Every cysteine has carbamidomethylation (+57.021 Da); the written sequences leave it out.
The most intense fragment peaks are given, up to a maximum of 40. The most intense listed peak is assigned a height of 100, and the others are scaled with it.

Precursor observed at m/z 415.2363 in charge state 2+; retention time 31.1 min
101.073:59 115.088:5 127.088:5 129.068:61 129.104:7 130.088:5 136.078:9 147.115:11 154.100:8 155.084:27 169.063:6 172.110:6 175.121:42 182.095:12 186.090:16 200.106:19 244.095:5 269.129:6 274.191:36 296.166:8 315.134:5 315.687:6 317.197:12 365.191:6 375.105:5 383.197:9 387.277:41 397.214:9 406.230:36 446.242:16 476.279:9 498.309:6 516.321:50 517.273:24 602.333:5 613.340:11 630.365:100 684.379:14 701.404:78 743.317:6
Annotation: y1 +R = 175.121; y4 +DIL = 516.321; y5 +N = 630.365; y5 2+ = 315.687; y6 +A = 701.404; b2 +QA = 200.106; y4-H2O = 498.309; y5-NH3 = 613.340; y6-NH3 = 684.379; b2-H2O = 182.095; a1 = 101.073; a2 = 172.110; precursor-H2O 2+ = 406.230; int AN = 186.090
Possible sequences:
1) QANDILR: 0.90
Modifications: none; Formula: C34H60N12O12; Calculated mass: 828.4454 Da; Precursor mass error: +15.3 ppm; Explained intensity: 57%; Backbone bonds with an ion: 4 of 6; Observed mass: 828.458 Da; Order not fixed by the main ion series: D4-L6

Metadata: Sample conditions: material: bacterial cells; medium: meat simulation medium; time: exponential growth phase. Digestion: trypsin. MS instrument: Q Exactive HF-X | fragmentation: HCD.